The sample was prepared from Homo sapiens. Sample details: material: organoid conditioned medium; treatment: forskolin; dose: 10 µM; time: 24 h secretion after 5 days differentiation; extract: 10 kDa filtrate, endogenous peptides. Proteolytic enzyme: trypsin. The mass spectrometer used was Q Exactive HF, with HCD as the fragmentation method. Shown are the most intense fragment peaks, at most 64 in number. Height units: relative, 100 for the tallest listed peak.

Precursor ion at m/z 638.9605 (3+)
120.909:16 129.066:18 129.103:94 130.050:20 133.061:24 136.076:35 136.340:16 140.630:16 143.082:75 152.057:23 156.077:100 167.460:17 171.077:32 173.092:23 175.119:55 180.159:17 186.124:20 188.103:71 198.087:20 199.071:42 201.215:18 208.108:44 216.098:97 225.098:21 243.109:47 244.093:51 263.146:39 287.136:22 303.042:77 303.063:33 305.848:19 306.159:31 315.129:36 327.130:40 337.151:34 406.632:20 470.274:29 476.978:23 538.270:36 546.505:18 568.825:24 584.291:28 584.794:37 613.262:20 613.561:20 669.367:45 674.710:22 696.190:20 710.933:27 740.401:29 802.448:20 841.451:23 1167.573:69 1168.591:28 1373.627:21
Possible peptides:
#1 NTDQASMPDNTAAQKVSH	fairly confident, 90%
Intensity explained: 40% | Cleavages seen: 8 of 17 | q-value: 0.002 | From protein: Myosin-9 (MYH9, P35579) | Protein's organism: Homo sapiens | Precursor neutral mass: 1913.860 Da
What each peak is:
120.909 16 ?
129.066 18 ?
129.103 94 ?
130.050 20 ?
133.061 24 ?
136.076 35 ?
136.340 16 ?
140.630 16 ?
143.082 75 ?
152.057 23 ?
156.077 100 y1
167.460 17 ?
171.077 32 ?
173.092 23 ?
175.119 55 ?
180.159 17 ?
186.124 20 ?
188.103 71 a2
198.087 20 b2-H2O
199.071 42 b2-NH3
201.215 18 ?
208.108 44 ?
216.098 97 b2
225.098 21 y2-H2O
243.109 47 y2
244.093 51 ?
263.146 39 ?
287.136 22 internal QAS
303.042 77 ?
303.063 33 ?
305.848 19 ?
306.159 31 ?
315.129 36 internal DQA
327.130 40 internal PDN
337.151 34 ?
406.632 20 ?
470.274 29 y4
476.978 23 ?
538.270 36 ?
546.505 18 ?
568.825 24 ?
584.291 28 y11++
584.794 37 y11++ 13C
613.262 20 ?
613.561 20 ?
669.367 45 y6
674.710 22 ?
696.190 20 ?
710.933 27 ?
740.401 29 y7
802.448 20 ?
841.451 23 y8
1167.573 69 y11
1168.591 28 ?
1373.627 21 ?